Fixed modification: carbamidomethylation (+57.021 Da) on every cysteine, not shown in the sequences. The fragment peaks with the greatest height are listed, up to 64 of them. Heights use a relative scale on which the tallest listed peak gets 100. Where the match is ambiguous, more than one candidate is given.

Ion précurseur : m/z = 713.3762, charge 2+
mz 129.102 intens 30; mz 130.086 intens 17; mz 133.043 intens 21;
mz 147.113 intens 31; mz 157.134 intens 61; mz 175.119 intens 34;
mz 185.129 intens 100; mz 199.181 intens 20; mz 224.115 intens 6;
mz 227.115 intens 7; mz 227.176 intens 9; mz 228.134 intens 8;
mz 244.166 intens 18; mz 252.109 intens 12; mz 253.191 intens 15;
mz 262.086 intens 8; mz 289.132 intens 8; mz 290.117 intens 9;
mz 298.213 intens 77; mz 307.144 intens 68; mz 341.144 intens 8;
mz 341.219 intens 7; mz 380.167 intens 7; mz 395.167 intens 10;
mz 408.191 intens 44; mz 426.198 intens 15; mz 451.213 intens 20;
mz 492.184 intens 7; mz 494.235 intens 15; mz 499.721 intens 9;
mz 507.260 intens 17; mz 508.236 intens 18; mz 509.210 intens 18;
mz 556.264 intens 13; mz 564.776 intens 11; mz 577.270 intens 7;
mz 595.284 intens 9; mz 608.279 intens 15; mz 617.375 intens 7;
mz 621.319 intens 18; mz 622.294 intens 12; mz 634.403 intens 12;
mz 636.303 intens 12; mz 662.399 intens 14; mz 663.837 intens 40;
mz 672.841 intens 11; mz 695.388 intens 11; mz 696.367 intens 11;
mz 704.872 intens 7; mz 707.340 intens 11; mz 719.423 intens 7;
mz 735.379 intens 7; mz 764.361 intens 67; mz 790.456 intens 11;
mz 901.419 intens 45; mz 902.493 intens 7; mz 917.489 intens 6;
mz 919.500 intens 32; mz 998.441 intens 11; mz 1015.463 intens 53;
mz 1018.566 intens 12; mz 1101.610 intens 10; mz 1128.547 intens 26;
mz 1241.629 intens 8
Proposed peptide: ALLINHGAEVTCK - 90%
Monoisotopic mass: 1424.7446 Da
Precursor error: -4.7 ppm
Matched intensity: 78%
Cleavages seen: 11 of 12
Source protein: Serine/threonine-protein phosphatase 6 regulatory ankyrin repeat subunit B (ANKRD44, Q8N8A2)
What each peak is:
  129.102 y(1)-H2O
  130.086 y(1)-NH3
  133.043 Imm-C(cam)
  147.113 y(1)
  157.134 a(2)
  185.129 b(2)
  199.181 internal-LL-CO
  224.115 internal-NH-CO
  227.176 internal-LL
  228.134 internal-IN
  252.109 internal-NH
  262.086 internal-TC
  289.132 y(2)-H2O
  290.117 y(2)-NH3
  298.213 b(3)
  307.144 y(2)
  341.219 internal-LIN
  380.167 internal-NHGA
  395.167 internal-HGAE
  408.191 y(3)
  451.213 y(8)++
  499.721 y(9)-NH3++
  507.260 y(4)
  508.236 y(9)++
  556.264 y(10)-NH3++
  564.776 y(10)++
  621.319 y(11)++
  634.403 a(6)
  636.303 y(5)
  662.399 b(6)
  704.872 prec-NH3++
  707.340 y(6)
  719.423 b(7)
  764.361 y(7)
  790.456 b(8)
  901.419 y(8)
  919.500 b(9)
  998.441 y(9)-NH3
  1015.463 y(9)
  1018.566 b(10)
  1101.610 b(11)-H2O
  1128.547 y(10)
  1241.629 y(11)

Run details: The sample analysed here came from Homo sapiens. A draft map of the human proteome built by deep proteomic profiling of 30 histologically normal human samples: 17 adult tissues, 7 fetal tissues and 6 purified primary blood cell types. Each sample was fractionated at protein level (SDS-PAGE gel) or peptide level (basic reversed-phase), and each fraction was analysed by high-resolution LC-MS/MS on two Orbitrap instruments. The sample: clinical group: histologically normal; time: adult; material: CD4+ T cells; extract: basic reversed-phase peptide fractionation; method: basic reversed-phase fractionation, LTQ Orbitrap Elite; fraction: 12. MS2 fragmentation method: HCD.